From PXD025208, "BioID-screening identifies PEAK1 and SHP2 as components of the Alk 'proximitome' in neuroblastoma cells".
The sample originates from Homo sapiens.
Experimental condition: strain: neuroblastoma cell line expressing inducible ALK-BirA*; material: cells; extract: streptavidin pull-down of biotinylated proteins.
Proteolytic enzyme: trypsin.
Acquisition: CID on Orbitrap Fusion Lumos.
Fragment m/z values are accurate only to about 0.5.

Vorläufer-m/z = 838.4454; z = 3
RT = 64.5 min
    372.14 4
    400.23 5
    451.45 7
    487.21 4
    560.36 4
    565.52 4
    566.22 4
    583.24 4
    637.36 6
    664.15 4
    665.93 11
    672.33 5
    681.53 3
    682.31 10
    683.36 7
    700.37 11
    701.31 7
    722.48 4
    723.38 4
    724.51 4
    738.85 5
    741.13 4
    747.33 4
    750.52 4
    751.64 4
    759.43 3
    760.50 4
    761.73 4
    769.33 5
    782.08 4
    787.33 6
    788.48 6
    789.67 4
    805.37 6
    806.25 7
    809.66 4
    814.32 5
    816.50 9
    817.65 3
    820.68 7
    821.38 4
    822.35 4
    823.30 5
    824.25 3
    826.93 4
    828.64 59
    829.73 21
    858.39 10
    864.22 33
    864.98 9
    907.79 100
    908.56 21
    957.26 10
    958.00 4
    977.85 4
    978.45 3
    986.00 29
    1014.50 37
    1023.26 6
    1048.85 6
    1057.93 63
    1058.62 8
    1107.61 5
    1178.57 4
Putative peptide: GGADVSGGVSAPDISLGEGHLSVK(tmtpro) (confidence 0.99)
Modifications: a TMTpro tag on K24
Elemental formula: C101[13C]7H178N28[15N]2O38
Calculated monoisotopic mass: 2512.3094 Da
Precursor mass error: +2.0 ppm
Backbone bonds with an ion: 11 of 23
Protein's organism: Homo sapiens
Neutral mass: 2512.314 Da
Order taken from the database: G1-V5, P12-I14, S15-H20, S22-V23
Annotation:
mz,ion
451.45,y(1)
637.36,y(3)
750.52,y(4)
665.93,y(10)^2+
828.64,y(13)^2+
864.22,y(14)^2+
907.79,y(15)^2+
957.26,y(16)^2+
986.00,y(17)^2+
1014.50,y(18)^2+
1057.93,y(19)^2+
400.23,b(5)
487.21,b(6)
700.37,b(9)
787.33,b(10)
858.39,b(11)
682.31,b(9)-H2O
769.33,b(10)-H2O
701.31,b(9) isotope